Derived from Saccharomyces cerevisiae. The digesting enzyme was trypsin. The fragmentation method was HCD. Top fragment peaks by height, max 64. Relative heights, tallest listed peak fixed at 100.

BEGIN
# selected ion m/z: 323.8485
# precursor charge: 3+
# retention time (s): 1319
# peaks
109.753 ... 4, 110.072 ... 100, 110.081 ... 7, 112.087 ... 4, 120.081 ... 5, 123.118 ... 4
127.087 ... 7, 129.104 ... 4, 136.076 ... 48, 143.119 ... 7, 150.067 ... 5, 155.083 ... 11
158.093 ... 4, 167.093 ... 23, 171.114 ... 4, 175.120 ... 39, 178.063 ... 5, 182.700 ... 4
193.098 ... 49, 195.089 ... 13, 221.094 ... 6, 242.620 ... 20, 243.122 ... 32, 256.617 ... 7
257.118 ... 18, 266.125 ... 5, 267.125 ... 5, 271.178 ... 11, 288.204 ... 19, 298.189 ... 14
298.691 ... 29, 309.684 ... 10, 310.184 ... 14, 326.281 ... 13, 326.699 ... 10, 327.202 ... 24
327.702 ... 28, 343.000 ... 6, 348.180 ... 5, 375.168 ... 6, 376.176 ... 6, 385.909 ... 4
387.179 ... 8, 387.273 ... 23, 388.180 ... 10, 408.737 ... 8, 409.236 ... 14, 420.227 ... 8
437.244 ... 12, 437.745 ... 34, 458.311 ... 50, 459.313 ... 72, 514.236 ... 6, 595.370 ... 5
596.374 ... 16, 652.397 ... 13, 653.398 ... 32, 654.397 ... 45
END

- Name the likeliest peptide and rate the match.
  PGYGHAVLR [0.99]

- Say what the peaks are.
  - 175.120: y1
- 288.204: y2
- 387.273: y3
- 458.311: y4
- 595.370: y5
- 298.189: y5(2+)
- 652.397: y6
- 326.699: y6(2+)
- 155.083: b2
- 375.168: b4
- 256.617: b5(2+)
- 158.093: y1-NH3
- 271.178: y2-NH3
- 127.087: a2
- 266.125: internal GHA
- 110.072: imm. H
- 112.087: imm. R-NH3
- 136.076: imm. Y

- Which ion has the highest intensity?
  The identity of the m/z 110.072 peak is imm. H: the immonium ion of histidine.

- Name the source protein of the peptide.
  Citrate synthase, mitochondrial (CIT1, P00890), residues 354 to 362 (shared; other genes: 2).

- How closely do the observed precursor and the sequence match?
  Error in ppm: +4.6 (calculated m/z 323.8470).